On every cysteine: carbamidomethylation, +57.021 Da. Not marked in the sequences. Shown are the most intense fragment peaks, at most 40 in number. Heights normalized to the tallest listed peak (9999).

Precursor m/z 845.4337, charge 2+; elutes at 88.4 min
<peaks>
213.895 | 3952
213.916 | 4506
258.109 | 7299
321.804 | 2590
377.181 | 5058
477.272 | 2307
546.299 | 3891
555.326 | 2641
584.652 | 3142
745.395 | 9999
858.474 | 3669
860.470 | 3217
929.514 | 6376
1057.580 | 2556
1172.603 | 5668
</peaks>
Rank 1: AADFIDQALAQK(+72.02)NGR
Certainty: 0.85
Other possibilities: another sequence or form [0.15]
Modifications: lactylation on K12; Elemental formula: C72H116N22O25; Matched intensity: 59%; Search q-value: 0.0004; Neutral mass: 1688.853 Da
Peak identities: b3 at 258.11, y4 at 546.30, y6 at 745.40, y7 at 858.47, y8 at 929.51, y9 at 1057.58, y10 at 1172.60

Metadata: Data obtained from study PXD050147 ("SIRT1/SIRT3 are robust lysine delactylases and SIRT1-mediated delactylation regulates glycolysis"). The sample derives from Homo sapiens. Sample conditions: strain: HepG2; material: cells; health: hepatoblastoma; genotype: SIRT1 knockout; extract: lysine lactylation peptide enrichment (pan anti-Kla). Protease: trypsin. Mass spectrometer: Q Exactive HF. Fragmentation method: HCD.